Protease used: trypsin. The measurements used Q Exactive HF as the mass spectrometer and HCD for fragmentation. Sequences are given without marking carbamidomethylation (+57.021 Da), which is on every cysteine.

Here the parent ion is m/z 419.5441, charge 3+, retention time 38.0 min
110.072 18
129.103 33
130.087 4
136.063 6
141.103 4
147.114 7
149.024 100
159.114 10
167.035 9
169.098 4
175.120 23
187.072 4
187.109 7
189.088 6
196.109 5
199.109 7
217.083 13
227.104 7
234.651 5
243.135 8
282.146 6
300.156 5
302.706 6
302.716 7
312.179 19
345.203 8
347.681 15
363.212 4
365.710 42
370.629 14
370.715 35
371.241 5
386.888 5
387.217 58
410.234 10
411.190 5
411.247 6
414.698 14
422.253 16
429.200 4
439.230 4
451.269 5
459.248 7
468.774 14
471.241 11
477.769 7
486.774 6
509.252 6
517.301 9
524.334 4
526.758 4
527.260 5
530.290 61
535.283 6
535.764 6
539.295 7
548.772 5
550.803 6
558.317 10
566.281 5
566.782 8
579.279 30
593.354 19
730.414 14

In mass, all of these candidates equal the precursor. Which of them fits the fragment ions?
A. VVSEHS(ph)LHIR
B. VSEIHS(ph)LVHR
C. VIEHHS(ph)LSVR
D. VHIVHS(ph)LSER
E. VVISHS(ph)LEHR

Answer B: VSEIHS(ph)LVHR.

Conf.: 0.99
Fragment assignments:
y1: 175.120
y2: 312.179
y3: 411.247
y4: 524.334
y6^2+: 414.698
y7^2+: 471.241
y8^2+: 535.764
y9^2+: 579.279
b2: 187.109
y5-H3PO4: 593.354
y6-H3PO4: 730.414
y6-H3PO4^2+: 365.710
y7-H3PO4^2+: 422.253
y8-H3PO4^2+: 486.774
y8-H2O^2+: 526.758
y9-H3PO4^2+: 530.290
b2-H2O: 169.098
a2: 159.114
precursor-H3PO4^3+: 386.888
imm(H): 110.072